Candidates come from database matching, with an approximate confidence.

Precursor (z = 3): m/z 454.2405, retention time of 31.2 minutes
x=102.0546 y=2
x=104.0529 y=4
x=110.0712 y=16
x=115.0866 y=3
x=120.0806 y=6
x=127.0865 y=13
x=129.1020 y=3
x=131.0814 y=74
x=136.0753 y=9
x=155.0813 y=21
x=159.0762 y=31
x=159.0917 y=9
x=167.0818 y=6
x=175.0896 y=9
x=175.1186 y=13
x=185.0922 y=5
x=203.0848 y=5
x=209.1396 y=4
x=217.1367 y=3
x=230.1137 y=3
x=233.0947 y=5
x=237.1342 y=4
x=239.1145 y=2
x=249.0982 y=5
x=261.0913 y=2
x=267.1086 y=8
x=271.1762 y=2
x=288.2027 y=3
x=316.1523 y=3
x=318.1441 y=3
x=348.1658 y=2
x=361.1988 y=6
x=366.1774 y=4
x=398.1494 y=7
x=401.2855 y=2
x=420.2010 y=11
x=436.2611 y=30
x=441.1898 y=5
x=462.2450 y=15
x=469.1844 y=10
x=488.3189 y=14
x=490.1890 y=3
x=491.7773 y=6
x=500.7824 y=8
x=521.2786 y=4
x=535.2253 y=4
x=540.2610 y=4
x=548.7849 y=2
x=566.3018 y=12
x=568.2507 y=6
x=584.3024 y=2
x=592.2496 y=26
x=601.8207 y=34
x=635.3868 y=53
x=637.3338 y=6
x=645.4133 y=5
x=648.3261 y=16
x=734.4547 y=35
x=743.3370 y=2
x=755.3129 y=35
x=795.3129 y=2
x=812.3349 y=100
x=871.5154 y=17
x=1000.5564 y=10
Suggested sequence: SAAMEHVFSIIR
ID confidence: 0.99
Modifications: none
Formula: C60H97N17O17S
Calculated mass: 1359.6969 Da
Share of listed intensity explained: 58%
Bonds covered: 11 of 11
Source protein: Two component, sigma54 specific, transcriptional regulator, Fis family (Amuc_0312, B2UMU8)
Organism: Akkermansia muciniphila
Measured neutral mass: 1359.700 Da
Order taken from the database: none
What each peak is: y1 +R at 175.12, y2 +I at 288.20, y3 +I at 401.29, y4 +S at 488.32, y5 +F at 635.39, y6 +V at 734.45, y7 +H at 871.52, y7(2+) at 436.26, y8 +E at 1000.56, y8(2+) at 500.78, y9(2+) +M at 566.30, y10(2+) +A at 601.82, y11(2+) +A at 637.33, b2 +SA at 159.08, b3 +A at 230.11, y2-NH3 at 271.18, y8-H2O(2+) at 491.78, a2 at 131.08, int AM-CO at 175.09, int AM at 203.08, int HV-CO at 209.14, int ME-CO at 233.09, int HV at 237.13, int EH-CO at 239.11, int EH-H2O at 249.10, int ME at 261.09, int EH at 267.11, int EHV-H2O at 348.17, int EHV at 366.18, int MEH at 398.15, int AMEH at 469.18, imm. E at 102.05, imm. M at 104.05, imm. H at 110.07, imm. F at 120.08

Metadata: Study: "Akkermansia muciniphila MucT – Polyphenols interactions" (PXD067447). Source species: Akkermansia muciniphila ATCC BAA-835. Recorded for this sample: strain: MucT (ATCC BAA-835); material: cells; medium: basal medium; treatment: vehicle control; time: 12 h. Digested with trypsin. Fragmentation: HCD; instrument: Orbitrap Exploris 480.